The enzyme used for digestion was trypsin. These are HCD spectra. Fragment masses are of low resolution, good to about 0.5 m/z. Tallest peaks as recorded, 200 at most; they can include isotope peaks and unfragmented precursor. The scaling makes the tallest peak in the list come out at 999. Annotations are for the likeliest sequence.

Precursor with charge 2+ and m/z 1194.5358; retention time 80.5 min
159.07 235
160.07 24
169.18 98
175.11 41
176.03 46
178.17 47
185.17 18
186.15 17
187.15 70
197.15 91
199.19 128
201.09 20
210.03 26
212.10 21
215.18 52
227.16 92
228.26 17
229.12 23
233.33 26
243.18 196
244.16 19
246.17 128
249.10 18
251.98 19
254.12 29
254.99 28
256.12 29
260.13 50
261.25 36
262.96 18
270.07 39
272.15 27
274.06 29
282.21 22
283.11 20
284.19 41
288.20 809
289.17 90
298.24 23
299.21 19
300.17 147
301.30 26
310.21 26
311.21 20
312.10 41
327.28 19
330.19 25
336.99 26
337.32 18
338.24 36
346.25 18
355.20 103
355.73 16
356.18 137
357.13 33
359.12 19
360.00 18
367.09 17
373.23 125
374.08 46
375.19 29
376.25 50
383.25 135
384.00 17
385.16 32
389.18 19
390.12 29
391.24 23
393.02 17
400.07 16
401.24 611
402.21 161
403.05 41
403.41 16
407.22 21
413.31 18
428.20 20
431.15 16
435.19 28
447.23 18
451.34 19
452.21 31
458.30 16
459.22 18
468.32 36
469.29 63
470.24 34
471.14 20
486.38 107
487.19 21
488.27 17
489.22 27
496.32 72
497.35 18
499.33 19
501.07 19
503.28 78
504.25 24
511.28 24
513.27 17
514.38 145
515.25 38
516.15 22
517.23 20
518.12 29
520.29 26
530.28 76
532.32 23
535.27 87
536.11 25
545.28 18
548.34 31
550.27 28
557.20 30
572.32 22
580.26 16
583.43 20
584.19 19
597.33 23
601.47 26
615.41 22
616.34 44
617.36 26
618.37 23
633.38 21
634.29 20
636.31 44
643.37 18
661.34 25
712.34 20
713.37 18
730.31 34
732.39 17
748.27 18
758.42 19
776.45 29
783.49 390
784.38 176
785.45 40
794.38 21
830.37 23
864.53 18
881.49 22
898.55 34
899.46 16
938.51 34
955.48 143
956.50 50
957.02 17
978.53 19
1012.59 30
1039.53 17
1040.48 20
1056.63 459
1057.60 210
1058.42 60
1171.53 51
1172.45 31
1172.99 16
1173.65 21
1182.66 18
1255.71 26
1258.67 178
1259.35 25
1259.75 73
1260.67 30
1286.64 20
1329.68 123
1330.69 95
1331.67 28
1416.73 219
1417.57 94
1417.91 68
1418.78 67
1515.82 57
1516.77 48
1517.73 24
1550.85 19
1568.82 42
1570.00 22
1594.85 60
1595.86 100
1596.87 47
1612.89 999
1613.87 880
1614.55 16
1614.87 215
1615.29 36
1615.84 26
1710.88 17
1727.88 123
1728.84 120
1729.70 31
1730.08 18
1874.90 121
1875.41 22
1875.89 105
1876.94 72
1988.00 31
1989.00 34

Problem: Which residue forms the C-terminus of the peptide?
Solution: R, arginine.

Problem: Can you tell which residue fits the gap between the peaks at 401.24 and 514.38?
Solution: The gap amounts to 113.14; the matching residue is leucine or isoleucine (L/I) at residue mass 113.08.

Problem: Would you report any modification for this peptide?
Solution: Yes. On the peptide: carbamidomethylation on C19.

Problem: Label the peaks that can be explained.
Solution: 246.17 (y2) | 535.27 (y4) | 636.31 (y5) | 783.49 (y6) | 898.55 (y7) | 955.48 (y8) | 1056.63 (y9) | 1171.53 (y10) | 1258.67 (y11) | 1329.68 (y12) | 1416.73 (y13) | 1515.82 (y14) | 1612.89 (y15) | 1727.88 (y16) | 1874.90 (y17) | 1988.00 (y18) | 159.07 (b2) | 288.20 (b3) | 401.24 (b4) | 514.38 (b5) | 776.45 (b7) | 881.49 (y7-NH3) | 1594.85 (y15-H2O) | 1595.86 (y15-NH3) | 383.25 (b4-H2O) | 496.32 (b5-H2O) | 373.23 (a4) | 486.38 (a5) | 402.21 (b4 iso1) | 497.35 (b5-H2O iso1) | 515.25 (b5 iso1) | 536.11 (y4 iso1) | 784.38 (y6 iso1) | 899.46 (y7 iso1) | 956.50 (y8 iso1) | 1057.60 (y9 iso1) | 1172.45 (y10 iso1) | 1330.69 (y12 iso1) | 1417.57 (y13 iso1) | 1516.77 (y14 iso1) | 1596.87 (y15-NH3 iso1) | 1613.87 (y15 iso1) | 1728.84 (y16 iso1) | 1989.00 (y18 iso1)

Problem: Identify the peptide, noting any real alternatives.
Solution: TGELIFDPVSASDTGDFTC[+57.0215]EAR (0.99)